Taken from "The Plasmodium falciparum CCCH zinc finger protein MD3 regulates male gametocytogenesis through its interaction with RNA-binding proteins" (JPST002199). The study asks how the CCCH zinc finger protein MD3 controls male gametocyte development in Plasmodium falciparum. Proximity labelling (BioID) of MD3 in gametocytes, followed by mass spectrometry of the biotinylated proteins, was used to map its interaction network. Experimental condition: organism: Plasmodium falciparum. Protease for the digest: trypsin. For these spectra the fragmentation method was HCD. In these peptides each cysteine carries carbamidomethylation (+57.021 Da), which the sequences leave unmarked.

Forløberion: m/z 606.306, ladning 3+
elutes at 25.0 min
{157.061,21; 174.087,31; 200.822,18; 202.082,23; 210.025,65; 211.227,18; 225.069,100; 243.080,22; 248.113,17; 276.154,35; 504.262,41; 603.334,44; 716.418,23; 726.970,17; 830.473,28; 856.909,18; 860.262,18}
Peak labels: 174.087 is a2; 202.082 is b2; 276.154 is y2; 504.262 is y4; 603.334 is y5; 716.418 is y6; 830.473 is y7
Call: NSNTNNVDKNIVDLEK
P(correct): 0.90
Modified residues: none; Elemental formula: C74H125N23O30; Calculated monoisotopic mass: 1815.8963 Da; Share of listed intensity explained: 42%; Backbone bonds with an ion: 6 of 15